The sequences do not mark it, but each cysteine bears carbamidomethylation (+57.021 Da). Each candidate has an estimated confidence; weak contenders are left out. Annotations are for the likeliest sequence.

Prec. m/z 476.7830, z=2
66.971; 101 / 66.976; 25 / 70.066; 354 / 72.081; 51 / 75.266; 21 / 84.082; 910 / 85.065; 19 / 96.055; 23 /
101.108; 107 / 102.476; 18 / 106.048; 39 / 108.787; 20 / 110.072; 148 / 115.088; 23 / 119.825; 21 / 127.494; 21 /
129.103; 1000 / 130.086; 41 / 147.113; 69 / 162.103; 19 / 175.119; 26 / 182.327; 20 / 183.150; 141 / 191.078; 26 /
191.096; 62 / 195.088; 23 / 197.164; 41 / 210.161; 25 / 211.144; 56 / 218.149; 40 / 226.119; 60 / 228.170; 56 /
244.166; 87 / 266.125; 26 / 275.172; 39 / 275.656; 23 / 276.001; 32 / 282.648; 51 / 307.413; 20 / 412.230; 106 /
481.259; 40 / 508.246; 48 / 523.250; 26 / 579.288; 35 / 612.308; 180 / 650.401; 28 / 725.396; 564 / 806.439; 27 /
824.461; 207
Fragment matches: 129.103 y1-H2O, 84.082 imm(K-NH3), 725.396 y7, 824.461 y8, 612.308 y6, 110.072 imm(H), 101.108 a1, 412.230 y4, 147.113 y1, 228.170 b2, 211.144 b2-NH3, 72.081 imm(V), 130.086 y1-NH3, 218.149 y2, 275.172 y3, 266.125 int HGA, 210.161 b2-H2O
Candidate peptides: {"KVLAEHGAK": "very strong"}
Modifications: none
Calculated mass: 951.5502 Da
Share of listed intensity explained: 70%
Protein: Methionine aminopeptidase (map-1, A0ABY3Z3L7)
Location: 46-54
Species: Streptomyces rimosus

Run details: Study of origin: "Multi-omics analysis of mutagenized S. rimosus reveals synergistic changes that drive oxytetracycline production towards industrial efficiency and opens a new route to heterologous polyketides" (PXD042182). The specimen is from Streptomyces rimosus subsp. rimosus. Sample conditions: material: cells. enzyme=trypsin. The instrument was Q Exactive HF. Processing: isotope clusters collapsed and converted to charge 1; other peaks left as measured.